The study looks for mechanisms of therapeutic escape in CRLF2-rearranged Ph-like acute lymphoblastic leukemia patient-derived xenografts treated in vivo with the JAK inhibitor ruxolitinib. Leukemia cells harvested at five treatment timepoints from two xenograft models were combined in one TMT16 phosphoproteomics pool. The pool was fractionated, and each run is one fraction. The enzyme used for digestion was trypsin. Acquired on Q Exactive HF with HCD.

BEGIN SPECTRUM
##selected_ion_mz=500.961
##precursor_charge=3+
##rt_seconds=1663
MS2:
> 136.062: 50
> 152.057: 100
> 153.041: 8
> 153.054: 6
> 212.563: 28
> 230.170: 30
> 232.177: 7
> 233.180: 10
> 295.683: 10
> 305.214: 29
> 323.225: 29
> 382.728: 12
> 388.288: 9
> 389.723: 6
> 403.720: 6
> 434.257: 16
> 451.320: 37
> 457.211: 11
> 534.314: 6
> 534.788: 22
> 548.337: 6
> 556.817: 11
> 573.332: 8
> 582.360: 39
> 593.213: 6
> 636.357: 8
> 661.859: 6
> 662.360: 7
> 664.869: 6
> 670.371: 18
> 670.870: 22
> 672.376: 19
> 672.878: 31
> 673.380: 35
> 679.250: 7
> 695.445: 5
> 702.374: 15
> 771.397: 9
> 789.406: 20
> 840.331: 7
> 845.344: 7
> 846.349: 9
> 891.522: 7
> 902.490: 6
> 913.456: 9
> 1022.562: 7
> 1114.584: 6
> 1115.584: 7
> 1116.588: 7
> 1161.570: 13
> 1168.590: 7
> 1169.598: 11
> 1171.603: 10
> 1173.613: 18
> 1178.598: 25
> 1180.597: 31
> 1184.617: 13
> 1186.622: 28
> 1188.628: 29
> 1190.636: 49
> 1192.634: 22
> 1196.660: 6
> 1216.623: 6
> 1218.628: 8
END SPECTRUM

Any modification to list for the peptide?
Yes. The peptide carries the following: a TMTpro tag on the N-terminus and a TMTpro tag on K7.

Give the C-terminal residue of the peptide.
K, that is, lysine.

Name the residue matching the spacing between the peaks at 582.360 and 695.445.
A residue mass of 113.084, that of leucine or isoleucine (L/I), matches the observed gap of 113.085.

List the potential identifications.
(tmtpro)-ERESIMK(tmtpro), probability 0.99

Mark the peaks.
y1 at 451.320 | y2 at 582.360 | y3 at 695.445 | y6^2+ at 534.314 | b1 at 434.257 | b2^2+ at 295.683 | b4^2+ at 403.720 | b2-NH3 at 573.332 | b3-NH3 at 702.374 | b4-NH3 at 789.406 | b5-NH3 at 902.490 | tag ion at 305.214